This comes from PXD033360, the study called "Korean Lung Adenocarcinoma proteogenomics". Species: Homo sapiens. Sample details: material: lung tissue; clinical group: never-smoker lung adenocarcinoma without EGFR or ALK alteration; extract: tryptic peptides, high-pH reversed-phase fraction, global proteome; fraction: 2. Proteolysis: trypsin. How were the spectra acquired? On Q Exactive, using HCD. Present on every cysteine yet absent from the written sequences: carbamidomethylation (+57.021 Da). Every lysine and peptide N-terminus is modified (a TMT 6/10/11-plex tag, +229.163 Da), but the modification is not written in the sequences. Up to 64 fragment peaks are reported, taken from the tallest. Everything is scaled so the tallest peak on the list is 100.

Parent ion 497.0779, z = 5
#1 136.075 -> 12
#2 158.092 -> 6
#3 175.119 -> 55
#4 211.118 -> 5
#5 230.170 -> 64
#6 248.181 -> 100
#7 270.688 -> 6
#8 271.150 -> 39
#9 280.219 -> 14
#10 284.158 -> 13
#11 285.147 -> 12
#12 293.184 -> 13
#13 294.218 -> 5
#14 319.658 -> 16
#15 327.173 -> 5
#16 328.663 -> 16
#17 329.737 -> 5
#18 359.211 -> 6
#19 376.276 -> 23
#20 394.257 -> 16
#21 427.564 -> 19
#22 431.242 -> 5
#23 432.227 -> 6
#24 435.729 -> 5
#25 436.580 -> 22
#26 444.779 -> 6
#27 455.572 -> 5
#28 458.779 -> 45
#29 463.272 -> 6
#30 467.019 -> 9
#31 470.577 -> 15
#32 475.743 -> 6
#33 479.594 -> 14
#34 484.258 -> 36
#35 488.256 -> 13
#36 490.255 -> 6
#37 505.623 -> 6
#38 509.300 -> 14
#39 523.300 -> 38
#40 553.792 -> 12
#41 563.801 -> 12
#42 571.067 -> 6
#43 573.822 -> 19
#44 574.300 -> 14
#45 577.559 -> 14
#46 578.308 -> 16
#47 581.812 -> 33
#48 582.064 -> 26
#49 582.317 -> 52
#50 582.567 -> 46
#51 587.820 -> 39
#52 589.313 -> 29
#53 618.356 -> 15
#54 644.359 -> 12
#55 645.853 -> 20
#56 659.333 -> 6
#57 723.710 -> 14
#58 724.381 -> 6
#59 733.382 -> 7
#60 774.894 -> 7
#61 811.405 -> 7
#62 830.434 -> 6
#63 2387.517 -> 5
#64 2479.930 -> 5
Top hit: KAEEEELARPPREQGQR
Reliability: 0.99
PTMs: only the fixed ones
Elemental formula: C99[13C]8H179N31[15N]2O34
Precursor error: +1.2 ppm
Matched intensity: 40%
Bond coverage: 11 of 16
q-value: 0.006
Species: Homo sapiens
Labelled peaks:
| m/z | ion |
|---|---|
| 158.092 | y1-NH3 |
| 175.119 | y1 |
| 230.170 | whole tag |
| 294.218 | b1^2+ |
| 329.737 | b2^2+ |
| 394.257 | b3^2+ |
| 435.729 | y7^2+ |
| 436.580 | y11^3+ |
| 458.779 | b4^2+ |
| 475.743 | y8-NH3^2+ |
| 479.594 | y12^3+ |
| 484.258 | y8^2+ |
| 488.256 | y4 |
| 505.623 | b9^3+ |
| 523.300 | b5^2+ |
| 553.792 | y9-NH3^2+ |
| 587.820 | b6^2+ |
| 589.313 | y10-NH3^2+ |
| 644.359 | b7^2+ |
| 645.853 | y11-NH3^2+ |
| 774.894 | y13-NH3^2+ |
Probably mixed in: ESQSPDTTIQR/3 at m/z 497.59, with b3 574.300, y5 618.356, y6 733.382, y7 830.434